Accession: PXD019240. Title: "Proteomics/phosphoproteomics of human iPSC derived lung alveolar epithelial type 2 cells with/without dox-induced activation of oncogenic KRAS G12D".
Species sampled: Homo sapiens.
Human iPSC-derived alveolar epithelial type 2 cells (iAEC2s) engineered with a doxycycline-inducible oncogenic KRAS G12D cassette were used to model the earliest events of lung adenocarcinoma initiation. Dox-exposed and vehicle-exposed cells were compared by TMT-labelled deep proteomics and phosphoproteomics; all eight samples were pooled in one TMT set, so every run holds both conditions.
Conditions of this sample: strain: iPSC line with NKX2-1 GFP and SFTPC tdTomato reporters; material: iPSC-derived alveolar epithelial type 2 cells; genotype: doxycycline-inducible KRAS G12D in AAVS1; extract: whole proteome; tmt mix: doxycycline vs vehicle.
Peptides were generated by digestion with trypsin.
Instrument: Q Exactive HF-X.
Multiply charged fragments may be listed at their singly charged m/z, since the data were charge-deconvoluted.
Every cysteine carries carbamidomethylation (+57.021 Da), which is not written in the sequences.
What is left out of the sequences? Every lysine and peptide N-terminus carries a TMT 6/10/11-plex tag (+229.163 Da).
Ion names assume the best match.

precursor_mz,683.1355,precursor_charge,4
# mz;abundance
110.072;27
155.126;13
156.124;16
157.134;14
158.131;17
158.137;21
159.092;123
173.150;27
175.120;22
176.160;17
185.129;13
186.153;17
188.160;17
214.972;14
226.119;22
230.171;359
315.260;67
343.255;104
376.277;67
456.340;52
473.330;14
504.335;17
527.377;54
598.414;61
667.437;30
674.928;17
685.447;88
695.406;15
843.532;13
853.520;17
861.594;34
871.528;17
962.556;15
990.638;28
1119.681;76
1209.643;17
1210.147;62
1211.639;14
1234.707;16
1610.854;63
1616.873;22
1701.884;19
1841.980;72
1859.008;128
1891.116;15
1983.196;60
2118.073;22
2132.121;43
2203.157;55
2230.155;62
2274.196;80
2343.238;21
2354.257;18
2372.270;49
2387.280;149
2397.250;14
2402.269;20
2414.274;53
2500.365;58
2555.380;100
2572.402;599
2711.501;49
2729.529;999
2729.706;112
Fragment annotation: y1 +K 376.277, y2 +Q 504.335, y3 +K 861.594, y4 +E 990.638, y5 +E 1119.681, y6 +D 1234.707, y11 1859.008, y13 +SW 2132.121, y14 +A 2203.157, y15 +A 2274.196, y16 +L 2387.280, b1 +I 343.255, b2 +L 456.340, b3 +A 527.377, b4 +A 598.414, b5 +S 685.447, b6 +W 871.528, b12 1610.854, b16 2354.257, y9-NH3 1616.873, y11-NH3 1841.980, b5-H2O 667.437, b6-H2O 853.520, a1 315.260, a6 843.532, parent 2729.529, imm(W) 159.092, cleaved tag 230.171
First choice: ILAASWPQNREDEEKQK
Probability correct: 0.99
Chemical formula: C112[13C]12H200N29[15N]3O36; Calculated monoisotopic mass: 2728.5117 Da; Precursor error: +0.5 ppm; Bond coverage: 12 of 16; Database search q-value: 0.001; Species: Homo sapiens; Neutral mass: 2728.513 Da; Order taken from the database: P7-E11